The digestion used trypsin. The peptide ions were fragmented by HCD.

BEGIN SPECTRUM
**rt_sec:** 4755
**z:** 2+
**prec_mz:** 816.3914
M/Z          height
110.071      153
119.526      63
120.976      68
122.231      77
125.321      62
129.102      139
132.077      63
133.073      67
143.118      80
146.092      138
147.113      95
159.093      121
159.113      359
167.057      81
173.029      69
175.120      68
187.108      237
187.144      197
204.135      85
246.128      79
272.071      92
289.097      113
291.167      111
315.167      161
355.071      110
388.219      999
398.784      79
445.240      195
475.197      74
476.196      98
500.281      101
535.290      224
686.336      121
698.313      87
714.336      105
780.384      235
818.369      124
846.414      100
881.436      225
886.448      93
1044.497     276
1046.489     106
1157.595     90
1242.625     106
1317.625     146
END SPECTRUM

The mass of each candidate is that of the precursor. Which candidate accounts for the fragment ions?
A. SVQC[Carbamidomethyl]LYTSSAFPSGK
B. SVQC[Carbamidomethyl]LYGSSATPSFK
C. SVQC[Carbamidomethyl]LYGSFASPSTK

Answer: A (SVQC[Carbamidomethyl]LYTSSAFPSGK). The b and y ion matches total 13 for A, 8 for B and 8 for C.

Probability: 99%
Peak identities:
388.219 y4
159.113 a2
1044.497 y10
187.108 b2
780.384 y8
881.436 y9
535.290 y5
315.167 b3
1317.625 y12
129.102 y1-H2O
289.097 int(QC[Carbamidomethyl])
291.167 y3
714.336 y13-H2O++
147.113 y1
1157.595 y11
204.135 y2
475.197 b4